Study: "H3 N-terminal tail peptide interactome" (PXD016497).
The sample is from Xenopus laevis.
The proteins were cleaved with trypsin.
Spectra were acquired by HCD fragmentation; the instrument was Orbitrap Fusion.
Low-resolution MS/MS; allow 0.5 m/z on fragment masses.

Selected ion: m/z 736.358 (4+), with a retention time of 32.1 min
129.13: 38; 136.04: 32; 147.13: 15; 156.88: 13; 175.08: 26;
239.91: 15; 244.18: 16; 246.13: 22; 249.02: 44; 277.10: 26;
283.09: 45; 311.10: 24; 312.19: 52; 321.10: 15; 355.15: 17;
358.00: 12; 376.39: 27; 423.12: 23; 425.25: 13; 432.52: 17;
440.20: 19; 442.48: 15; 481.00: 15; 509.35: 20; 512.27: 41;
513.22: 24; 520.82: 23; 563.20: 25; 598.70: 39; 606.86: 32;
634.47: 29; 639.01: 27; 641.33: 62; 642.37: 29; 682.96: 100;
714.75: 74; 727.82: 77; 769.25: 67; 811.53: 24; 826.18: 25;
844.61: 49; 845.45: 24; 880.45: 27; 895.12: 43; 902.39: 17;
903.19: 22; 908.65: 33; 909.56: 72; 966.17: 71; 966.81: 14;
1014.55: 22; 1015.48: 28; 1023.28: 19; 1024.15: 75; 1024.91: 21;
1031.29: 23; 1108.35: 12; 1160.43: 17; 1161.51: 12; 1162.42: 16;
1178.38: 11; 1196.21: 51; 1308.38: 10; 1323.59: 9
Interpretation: LIREEYGRLHGFSEENDQQESLHR, probability 0.99
Modified residues: none | Elemental formula: C125H192N40O43 | Monoisotopic mass: 2941.4067 Da | Matched intensity: 32% | Cleavages seen: 9 of 23 | Source protein: Translation initiation factor eIF2B subunit beta (eif2b2.L, A0A1L8F992) | Precursor neutral mass: 2941.403 Da
What each peak is:
136.04,imm Y
175.08,y1+
312.19,y2+
321.10,b5++ or y5++
425.25,y3+
509.35,b8++
512.27,y4+ or b4+
634.47,b10++
641.33,y5+ or b5+
682.96,b17+++
769.25,y6+
844.61,b14++
880.45,y7-NH3+
966.17,b16++
1014.55,b17-H2O++